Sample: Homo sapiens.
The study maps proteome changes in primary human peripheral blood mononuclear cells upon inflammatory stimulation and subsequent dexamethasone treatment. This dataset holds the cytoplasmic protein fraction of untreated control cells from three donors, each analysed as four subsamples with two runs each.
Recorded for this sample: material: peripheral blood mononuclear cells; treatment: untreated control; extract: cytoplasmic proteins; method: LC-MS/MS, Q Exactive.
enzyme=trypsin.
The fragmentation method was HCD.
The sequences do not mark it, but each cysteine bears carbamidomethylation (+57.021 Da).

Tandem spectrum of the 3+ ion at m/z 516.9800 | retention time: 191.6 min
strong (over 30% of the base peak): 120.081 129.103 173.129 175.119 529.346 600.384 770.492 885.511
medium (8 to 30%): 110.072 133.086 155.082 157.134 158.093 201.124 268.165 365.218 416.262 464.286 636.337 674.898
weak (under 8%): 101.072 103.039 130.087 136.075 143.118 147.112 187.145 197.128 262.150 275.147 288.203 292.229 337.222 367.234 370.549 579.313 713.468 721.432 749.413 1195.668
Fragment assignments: y1 +R = 175.119, y2 +L = 288.203, y3 +Q = 416.262, y4 +L = 529.346, y5 +A = 600.384, y6 +L = 713.468, y7 +G = 770.492, y8 +N[+0.9840] = 885.511, y13(2+) = 674.898, b2 +SI = 201.124, y1-NH3 = 158.093, a2 = 173.129, internal PG = 155.082, internal PGL = 268.165, internal IPPG = 365.218, internal PGLV = 367.234, internal PPGLV = 464.286, internal PPGLVN[+0.9840] = 579.313, imm. Q = 101.072
Candidates:
#1 SIPPGLVN[+0.9840]GLALQLR: strong, 85%
Formula: C70H121N19O20; Error: +9.4 ppm; Matched intensity: 65%; Backbone bonds with an ion: 9 of 14; From protein: BH3-interacting domain death agonist (BID, P55957); Residues: 100-114; Protein's organism: Homo sapiens